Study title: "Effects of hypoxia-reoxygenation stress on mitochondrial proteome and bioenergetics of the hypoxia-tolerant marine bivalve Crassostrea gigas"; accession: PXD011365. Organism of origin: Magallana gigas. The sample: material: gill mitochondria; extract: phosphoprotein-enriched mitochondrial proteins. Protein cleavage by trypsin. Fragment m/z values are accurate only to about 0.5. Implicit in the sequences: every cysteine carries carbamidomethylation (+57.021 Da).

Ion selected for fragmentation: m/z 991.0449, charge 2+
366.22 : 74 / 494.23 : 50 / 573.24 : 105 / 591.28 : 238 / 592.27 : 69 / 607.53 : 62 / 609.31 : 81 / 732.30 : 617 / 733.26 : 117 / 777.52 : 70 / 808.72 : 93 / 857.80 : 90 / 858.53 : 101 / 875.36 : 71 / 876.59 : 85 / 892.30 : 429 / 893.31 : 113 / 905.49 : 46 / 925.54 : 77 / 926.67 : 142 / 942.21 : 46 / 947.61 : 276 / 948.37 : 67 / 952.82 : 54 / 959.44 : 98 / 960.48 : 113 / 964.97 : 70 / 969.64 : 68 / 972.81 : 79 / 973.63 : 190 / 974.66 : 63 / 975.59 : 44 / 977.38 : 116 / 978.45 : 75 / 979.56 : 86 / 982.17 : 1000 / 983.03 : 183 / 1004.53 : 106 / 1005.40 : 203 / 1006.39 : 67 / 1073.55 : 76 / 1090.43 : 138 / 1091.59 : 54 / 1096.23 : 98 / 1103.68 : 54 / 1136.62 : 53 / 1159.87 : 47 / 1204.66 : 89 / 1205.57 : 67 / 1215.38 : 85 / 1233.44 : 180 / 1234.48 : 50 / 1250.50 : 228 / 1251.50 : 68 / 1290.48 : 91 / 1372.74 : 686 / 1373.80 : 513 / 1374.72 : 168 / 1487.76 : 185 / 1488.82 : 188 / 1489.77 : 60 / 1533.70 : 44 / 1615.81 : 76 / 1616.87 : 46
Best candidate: EHVKDPATVVQGILGVYR, near certain, 99%
Precursor error: -2.0 ppm; Matched intensity: 44%; Bond coverage: 9 of 17
What each peak is: 366.22 -> b3+, 591.28 -> b5-H2O+, 609.31 -> b5+, 808.72 -> y15++, 857.80 -> y16++, 905.49 -> y8+, 926.67 -> y17++, 959.44 -> b9-H2O+, 960.48 -> b9-NH3+, 977.38 -> b9+, 978.45 -> b9+ 13C, 982.17 -> precursor-H2O++, 1004.53 -> y9+, 1103.68 -> y10+, 1204.66 -> y11+, 1205.57 -> y11+ 13C, 1372.74 -> y13+, 1373.80 -> y13+ 13C, 1374.72 -> b13+, 1487.76 -> y14+ or b14+